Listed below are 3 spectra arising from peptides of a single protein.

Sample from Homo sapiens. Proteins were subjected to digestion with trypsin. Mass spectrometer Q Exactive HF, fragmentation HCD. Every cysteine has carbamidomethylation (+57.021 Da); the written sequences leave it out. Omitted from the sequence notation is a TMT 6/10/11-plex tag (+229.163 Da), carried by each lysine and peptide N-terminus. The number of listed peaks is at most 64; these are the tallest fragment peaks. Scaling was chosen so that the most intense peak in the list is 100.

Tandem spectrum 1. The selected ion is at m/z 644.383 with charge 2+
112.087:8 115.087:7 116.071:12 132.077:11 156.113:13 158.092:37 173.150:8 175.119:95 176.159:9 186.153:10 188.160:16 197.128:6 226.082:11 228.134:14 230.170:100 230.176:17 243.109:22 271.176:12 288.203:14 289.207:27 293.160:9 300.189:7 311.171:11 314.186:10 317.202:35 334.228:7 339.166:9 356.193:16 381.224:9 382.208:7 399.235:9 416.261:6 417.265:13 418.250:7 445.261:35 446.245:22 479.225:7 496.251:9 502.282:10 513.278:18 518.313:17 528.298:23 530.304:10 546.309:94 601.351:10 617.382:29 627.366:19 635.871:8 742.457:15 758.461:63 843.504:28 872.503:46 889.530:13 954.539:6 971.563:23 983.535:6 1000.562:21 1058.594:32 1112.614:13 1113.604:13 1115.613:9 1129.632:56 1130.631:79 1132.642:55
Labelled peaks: 175.119 is y1 +R; 288.203 is y2 +L; 416.261 is y3 +Q; 530.304 is y4 +N; 742.457 is y6 +VL; 843.504 is y7 +T; 971.563 is y8 +Q; 317.202 is b1 +S; 445.261 is b2 +Q; 546.309 is b3 +T; 758.461 is b5 +VL; 872.503 is b6 +N; 1000.562 is b7 +Q; 158.092 is y1-17; 271.176 is y2-17; 399.235 is y3-17; 513.278 is y4-17; 954.539 is y8-17; 528.298 is b3-18; 627.366 is b4-18; 983.535 is b7-17; 289.207 is a1; 417.265 is a2; 518.313 is a3; 635.871 is precursor-17^2+; 228.134 is internal LN; 243.109 is internal NQ; 356.193 is internal LNQ; 112.087 is immonium R-17; 230.170 is whole tag
Best match: SQTVLNQLR
Confidence in the match: 99%

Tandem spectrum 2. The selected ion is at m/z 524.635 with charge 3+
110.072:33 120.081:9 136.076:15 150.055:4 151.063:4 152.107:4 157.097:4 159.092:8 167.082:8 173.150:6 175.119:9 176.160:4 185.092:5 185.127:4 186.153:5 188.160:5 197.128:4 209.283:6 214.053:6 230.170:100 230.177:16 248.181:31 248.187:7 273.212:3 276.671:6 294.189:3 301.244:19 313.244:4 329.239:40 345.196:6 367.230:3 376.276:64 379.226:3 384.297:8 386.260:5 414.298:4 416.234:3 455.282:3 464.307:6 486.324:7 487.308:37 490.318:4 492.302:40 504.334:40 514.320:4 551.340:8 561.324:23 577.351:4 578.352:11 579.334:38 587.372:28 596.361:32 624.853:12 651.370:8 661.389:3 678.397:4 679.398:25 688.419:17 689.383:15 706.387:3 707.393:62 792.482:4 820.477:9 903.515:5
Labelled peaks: 376.276 is y1 +K; 504.334 is y2 +Q; 651.370 is y3 +M[Oxidation]; 329.239 is b1 +V; 492.302 is b2 +Y; 579.334 is b3 +S; 707.393 is b4 +Q; 820.477 is b5 +L; 486.324 is y2-18; 487.308 is y2-17; 587.372 is y3-64; 688.419 is y4-64; 561.324 is b3-18; 689.383 is b4-18; 903.515 is b6-18; 301.244 is a1; 464.307 is a2; 551.340 is a3; 679.398 is a4; 792.482 is a5; 136.076 is immonium Y; 230.170 is whole tag
Best match: VYSQLTM[Oxidation]QK
Confidence in the match: 99%

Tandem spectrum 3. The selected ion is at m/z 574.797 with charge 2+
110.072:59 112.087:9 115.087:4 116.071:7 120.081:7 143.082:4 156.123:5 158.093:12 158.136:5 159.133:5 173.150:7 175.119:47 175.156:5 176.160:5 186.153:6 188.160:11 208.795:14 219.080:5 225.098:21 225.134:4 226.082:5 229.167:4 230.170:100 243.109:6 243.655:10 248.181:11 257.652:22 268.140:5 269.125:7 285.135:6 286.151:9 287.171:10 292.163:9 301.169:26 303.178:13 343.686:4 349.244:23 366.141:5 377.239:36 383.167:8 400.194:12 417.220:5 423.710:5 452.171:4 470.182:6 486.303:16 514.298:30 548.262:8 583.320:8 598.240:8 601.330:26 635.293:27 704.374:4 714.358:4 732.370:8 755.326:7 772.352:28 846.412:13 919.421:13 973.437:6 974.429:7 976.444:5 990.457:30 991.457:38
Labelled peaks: 175.119 is y1 +R; 303.178 is y2 +Q; 417.220 is y3 +N; 548.262 is y4 +M; 635.293 is y5 +S; 772.352 is y6 +H; 377.239 is b1 +F; 514.298 is b2 +H; 601.330 is b3 +S; 732.370 is b4 +M; 846.412 is b5 +N; 423.710 is b5^2+; 158.093 is y1-17; 286.151 is y2-17; 400.194 is y3-17; 755.326 is y6-17; 583.320 is b3-18; 714.358 is b4-18; 349.244 is a1; 486.303 is a2; 704.374 is a4; 219.080 is internal SM; 225.098 is internal HS; 243.109 is internal NQ; 470.182 is internal HSMN; 110.072 is immonium H; 112.087 is immonium R-17; 120.081 is immonium F; 230.170 is whole tag
Best match: FHSMNQR
Confidence in the match: 99%

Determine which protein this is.
Epidermal growth factor receptor kinase substrate 8-like protein 2 (EPS8L2, Q9H6S3).

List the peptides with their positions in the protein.
SQTVLNQLR (123-131), VYSQLTMQK (677-685), FHSMNQR (704-710).

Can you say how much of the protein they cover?
Together they cover 25 out of 715 residues (3%).